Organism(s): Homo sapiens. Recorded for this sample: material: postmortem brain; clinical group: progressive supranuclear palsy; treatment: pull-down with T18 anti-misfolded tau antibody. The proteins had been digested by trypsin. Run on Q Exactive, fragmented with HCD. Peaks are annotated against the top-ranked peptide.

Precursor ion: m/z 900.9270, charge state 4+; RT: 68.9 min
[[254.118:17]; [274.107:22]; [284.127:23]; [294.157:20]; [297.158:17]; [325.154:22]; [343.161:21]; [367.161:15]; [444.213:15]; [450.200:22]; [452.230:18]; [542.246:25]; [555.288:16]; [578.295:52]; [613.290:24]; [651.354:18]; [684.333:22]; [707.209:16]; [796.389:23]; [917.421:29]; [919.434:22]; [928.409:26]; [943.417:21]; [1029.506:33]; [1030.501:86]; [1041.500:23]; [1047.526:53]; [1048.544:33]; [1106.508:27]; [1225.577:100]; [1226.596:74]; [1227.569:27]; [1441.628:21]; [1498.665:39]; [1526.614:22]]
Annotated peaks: 555.288 y6, 684.333 y7 +E, 928.409 y9 +ED, 1041.500 y10 +L, 1225.577 y12 +PS, 613.290 y12^2, 1441.628 y14 +DT, 1498.665 y15 +G, 1047.526 b10, 254.118 b3-17, 325.154 b4-17, 452.230 b5-18, 917.421 b9-17, 1029.506 b10-18, 1030.501 b10-17, 274.107 internal-GDT, 284.127 internal-PEG, 294.157 internal-GHV, 297.158 internal-AQP, 343.161 internal-GIGD, 542.246 internal-PSLED, 578.295 internal-PHTEI
Peptide call: QAAAQPHTEIPEGTTAEEAGIGDTPSLEDEAAGHVT (about even, 60%)